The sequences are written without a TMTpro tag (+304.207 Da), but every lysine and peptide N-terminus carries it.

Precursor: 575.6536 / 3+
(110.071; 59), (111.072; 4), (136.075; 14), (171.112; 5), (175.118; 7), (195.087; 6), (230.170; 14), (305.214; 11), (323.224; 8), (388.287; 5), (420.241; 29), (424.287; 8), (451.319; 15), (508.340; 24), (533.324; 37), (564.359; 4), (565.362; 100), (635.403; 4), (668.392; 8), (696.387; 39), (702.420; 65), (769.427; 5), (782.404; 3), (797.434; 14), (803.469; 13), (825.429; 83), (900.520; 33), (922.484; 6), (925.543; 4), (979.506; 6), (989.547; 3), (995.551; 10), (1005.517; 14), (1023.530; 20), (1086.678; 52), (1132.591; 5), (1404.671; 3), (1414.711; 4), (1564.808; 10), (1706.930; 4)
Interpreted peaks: 451.32: y1 +K | 508.34: y2 +G | 565.36: y3 +G | 702.42: y4 +H | 803.47: y5 +T | 900.52: y6 +P | 420.24: b1 +D | 533.32: b2 +L | 696.39: b3 +Y | 825.43: b4 +E | 922.48: b5 +P | 1023.53: b6 +T | 1005.52: b6-H2O | 668.39: a3 | 797.43: a4 | 195.09: int(HG) | 110.07: immonium H | 136.08: immonium Y | 305.21: intact tag | 111.07: immonium H isotope
Best candidate: DLYEPTHGGK
Assignment confidence: 99%
Next best: none close
PTMs: only the fixed ones | Molecular formula: C65[13C]14H123N15[15N]4O23 | Theoretical neutral mass: 1723.9390 Da | Mass error: -0.0 ppm | Matched intensity: 78% | Measured neutral mass: 1723.939 Da

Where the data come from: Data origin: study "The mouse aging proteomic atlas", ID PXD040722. Sample species: Mus musculus. Conditions of this sample: strain: C57BL/6J; genotype: wild type; mixed in run: ages 6, 15, 24 and 30 months. Proteins were proteolysed with trypsin. Mass spectrometer: Orbitrap Fusion Lumos.